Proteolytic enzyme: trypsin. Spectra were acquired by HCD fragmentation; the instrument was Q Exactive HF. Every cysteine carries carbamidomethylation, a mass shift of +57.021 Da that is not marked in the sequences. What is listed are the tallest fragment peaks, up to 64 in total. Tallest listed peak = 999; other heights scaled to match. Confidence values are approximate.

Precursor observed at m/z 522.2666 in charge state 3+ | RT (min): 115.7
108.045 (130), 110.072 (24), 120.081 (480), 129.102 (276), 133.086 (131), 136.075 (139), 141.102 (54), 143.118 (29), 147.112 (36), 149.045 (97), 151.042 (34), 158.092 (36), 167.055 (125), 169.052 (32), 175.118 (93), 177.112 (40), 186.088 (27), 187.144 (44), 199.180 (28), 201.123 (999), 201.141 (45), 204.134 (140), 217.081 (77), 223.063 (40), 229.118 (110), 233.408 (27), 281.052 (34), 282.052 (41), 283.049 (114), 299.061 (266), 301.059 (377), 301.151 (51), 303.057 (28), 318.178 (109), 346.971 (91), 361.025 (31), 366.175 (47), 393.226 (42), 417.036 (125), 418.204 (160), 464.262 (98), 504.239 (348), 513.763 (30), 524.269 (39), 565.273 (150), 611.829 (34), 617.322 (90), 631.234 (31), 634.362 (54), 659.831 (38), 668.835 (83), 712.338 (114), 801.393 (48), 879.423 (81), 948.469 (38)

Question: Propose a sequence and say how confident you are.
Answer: DLDTLKDFIGENGK
Estimated confidence: 0.99
Close rivals: none

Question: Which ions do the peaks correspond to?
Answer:
m/z 147.112: y1
m/z 204.134: y2
m/z 318.178: y3
m/z 504.239: y5
m/z 617.322: y6
m/z 879.423: y8
m/z 668.835: y12(2+)
m/z 229.118: b2
m/z 801.393: b7
m/z 948.469: b8
m/z 129.102: y1-H2O
m/z 301.151: y3-NH3
m/z 659.831: y12-H2O(2+)
m/z 201.123: a2
m/z 217.081: int. DT
m/z 120.081: imm(F)

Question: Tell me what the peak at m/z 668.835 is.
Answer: m/z: 668.835 | Ion: y12(2+) | Description: the last 12 residues (DTLKDFIGENGK), charge 2+

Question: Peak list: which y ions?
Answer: y1, y2, y3, y5, y6, y8 and y12.